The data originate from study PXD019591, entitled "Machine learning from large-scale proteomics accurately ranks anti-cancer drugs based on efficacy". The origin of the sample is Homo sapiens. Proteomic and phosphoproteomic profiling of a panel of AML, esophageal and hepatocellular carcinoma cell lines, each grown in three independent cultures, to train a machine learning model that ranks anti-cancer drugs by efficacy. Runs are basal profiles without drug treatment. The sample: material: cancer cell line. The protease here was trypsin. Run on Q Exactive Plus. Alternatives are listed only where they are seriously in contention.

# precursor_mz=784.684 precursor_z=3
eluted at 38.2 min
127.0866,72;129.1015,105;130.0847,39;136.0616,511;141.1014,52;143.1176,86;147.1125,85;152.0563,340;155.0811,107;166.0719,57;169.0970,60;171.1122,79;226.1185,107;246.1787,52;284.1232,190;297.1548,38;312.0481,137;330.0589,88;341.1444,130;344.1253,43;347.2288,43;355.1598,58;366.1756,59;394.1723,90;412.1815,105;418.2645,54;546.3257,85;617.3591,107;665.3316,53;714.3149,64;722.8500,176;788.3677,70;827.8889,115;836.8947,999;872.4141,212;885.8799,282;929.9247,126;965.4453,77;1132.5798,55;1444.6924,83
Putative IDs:
- VAGPADAPMDS(+79.97)GAEEEKAGAATVK (0.99)
Modified residues: phosphorylation on S11
Chemical formula: C94H155N26O40PS
Theoretical neutral mass: 2351.0352 Da
Cleavages seen: 10 of 23
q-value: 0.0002
From protein: Histone-lysine N-methyltransferase, H3 lysine-79 specific (DOT1L, Q8TEK3)
Residues: 364-387
Taxon: Homo sapiens
Neutral mass: 2351.030 Da
Order not fixed by the main ion series: V1-A2, G3-A7, P8-D10, S11-A13, E14-K17, G19-A20
Matched peaks:
y(1): 147.1125
y(2): 246.1787
y(3): 347.2288
y(4): 418.2645
y(6): 546.3257
y(7): 617.3591
y(11): 1132.5798
y(14)++: 714.3149
y(17)++: 885.8799
b(2): 171.1122
y(1)-H2O: 129.1015
y(1)-NH3: 130.0847
y(14)-H3PO4++: 665.3316
y(15)-H3PO4: 1444.6924
y(15)-H3PO4++: 722.8500
y(16)-H3PO4++: 788.3677
y(17)-H3PO4++: 836.8947
y(18)-H3PO4++: 872.4141
y(19)-H3PO4++: 929.9247
y(20)-H3PO4++: 965.4453
a(2): 143.1176
GP-CO internal: 127.0866
PA-CO internal: 141.1014
GP internal: 155.0811
PA internal: 169.0970
AGP internal: 226.1185
PAD internal: 284.1232
AGPA internal: 297.1548
GPAD internal: 341.1444
PMD internal: 344.1253
PADA internal: 355.1598